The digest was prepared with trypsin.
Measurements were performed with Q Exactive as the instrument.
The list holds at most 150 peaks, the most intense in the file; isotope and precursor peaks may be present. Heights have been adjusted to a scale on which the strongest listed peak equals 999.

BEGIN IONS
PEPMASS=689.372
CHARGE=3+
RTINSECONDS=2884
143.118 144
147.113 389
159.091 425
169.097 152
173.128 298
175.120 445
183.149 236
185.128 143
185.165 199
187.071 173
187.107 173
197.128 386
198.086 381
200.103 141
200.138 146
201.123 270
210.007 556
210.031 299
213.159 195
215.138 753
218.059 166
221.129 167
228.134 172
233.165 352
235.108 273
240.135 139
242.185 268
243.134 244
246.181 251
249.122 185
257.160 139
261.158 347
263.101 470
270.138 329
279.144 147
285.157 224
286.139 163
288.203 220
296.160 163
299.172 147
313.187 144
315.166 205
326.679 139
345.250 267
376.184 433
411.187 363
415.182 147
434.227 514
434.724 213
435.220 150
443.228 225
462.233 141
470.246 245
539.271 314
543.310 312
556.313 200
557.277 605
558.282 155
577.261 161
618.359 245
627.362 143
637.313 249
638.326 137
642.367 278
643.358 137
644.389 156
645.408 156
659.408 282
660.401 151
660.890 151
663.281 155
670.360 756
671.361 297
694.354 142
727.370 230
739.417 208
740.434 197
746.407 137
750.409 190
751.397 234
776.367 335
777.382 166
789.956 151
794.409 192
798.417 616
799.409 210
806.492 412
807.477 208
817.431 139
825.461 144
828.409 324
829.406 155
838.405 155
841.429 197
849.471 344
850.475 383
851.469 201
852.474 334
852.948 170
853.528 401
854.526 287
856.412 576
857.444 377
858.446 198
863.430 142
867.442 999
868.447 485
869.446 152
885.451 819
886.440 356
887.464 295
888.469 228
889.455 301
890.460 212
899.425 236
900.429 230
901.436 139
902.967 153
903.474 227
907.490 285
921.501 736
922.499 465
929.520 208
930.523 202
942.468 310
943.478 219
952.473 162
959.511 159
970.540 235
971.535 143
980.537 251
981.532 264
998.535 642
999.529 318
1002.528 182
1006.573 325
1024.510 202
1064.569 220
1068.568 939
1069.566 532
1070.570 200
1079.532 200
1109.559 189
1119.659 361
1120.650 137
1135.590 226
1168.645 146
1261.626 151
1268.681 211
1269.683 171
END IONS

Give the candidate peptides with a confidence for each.
RGQQSLQSLFDFSNIVVK - almost certain, 99%

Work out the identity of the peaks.
867.442 is b8-H2O, 1068.568 is y9, 885.451 is b8, 670.360 is b6, 921.501 is y8, 998.535 is b9, 798.417 is b7, 557.277 is b5, 1069.566 is y9 iso1, 434.227 is b8-H2O 2+, 868.447 is b8-H2O iso1, 922.499 is y8 iso1, 376.184 is int LFD, 147.113 is y1, 270.138 is b5-H2O 2+, 539.271 is b5-H2O, 173.128 is y3 2+, 671.361 is b6 iso1, 659.408 is y6, 642.367 is a6, 345.250 is y3, 246.181 is y2, 470.246 is b4, 970.540 is a9, 443.228 is b8 2+, 1268.681 is y11, 315.166 is int SNI, 1070.570 is y9 iso2, 1269.683 is y11 iso1, 558.282 is b5 iso1, 869.446 is b8-H2O iso2, 279.144 is b5 2+, 971.535 is a9 iso1, 462.233 is int FSNI, 326.679 is b6-H2O 2+, 746.407 is y13-H2O 2+

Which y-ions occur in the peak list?
y1, y2, y3, y6, y8, y9 and y11.

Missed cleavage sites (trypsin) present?
Yes, 1: after R1.

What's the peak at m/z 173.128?
That's y3 2+ at m/z 173.128, in other words the last 3 residues (VVK), charge 2+.

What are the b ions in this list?
b4, b5, b6, b7, b8 and b9.